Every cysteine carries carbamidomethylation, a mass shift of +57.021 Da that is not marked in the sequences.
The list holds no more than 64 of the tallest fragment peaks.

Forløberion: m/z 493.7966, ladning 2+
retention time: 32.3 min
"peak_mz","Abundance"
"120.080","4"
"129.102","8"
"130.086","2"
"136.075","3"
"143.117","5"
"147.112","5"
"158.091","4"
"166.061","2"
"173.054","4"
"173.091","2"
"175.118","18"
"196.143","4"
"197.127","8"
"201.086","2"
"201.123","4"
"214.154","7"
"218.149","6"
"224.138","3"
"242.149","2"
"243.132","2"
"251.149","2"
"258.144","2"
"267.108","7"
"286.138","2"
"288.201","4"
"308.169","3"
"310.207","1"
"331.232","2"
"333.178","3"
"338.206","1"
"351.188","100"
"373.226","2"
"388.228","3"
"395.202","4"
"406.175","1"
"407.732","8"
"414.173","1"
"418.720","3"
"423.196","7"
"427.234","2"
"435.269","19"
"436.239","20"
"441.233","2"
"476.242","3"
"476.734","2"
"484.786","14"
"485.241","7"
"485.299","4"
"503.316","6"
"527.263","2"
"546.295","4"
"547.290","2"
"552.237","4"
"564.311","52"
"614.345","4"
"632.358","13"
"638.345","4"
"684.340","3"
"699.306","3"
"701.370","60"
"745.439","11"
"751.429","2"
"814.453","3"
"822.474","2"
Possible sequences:
  QLIETALAK (very high, 99%)
Elemental formula: C44H79N11O14
Monoisotopic mass: 985.5808 Da
Bond coverage: 6 of 8
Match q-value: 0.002
Source protein: COP9 signalosome complex subunit 1 (csn-1, Q9GS00)
Protein positions: 309-317
Observed mass: 985.579 Da
Assignments: y1-18 at 129.102 | y1-17 at 130.086 | y1 at 147.112 | y2-17 at 201.123 | a2 at 214.154 | y2 at 218.149 | b2-18 at 224.138 | b2 at 242.149 | y6-17(2+) at 308.169 | y3 at 331.232 | b3-17 at 338.206 | y7(2+) at 373.226 | parent-18(2+) at 484.786 | y5 at 503.316 | y6-18 at 614.345 | y6 at 632.358 | b6-18 at 638.345 | y7 at 745.439 | b7-18 at 751.429 | b8-18 at 822.474

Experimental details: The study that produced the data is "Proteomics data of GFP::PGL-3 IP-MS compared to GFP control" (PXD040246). In terms of species, the sample is from Caenorhabditis elegans. Recorded for this sample: material: embryos; treatment: heat stress (26 °C); extract: GFP-Trap immunoprecipitation. Peptides were produced with trypsin as the protease. Mass spectrometer: Orbitrap Exploris 480. Fragmentation method: HCD.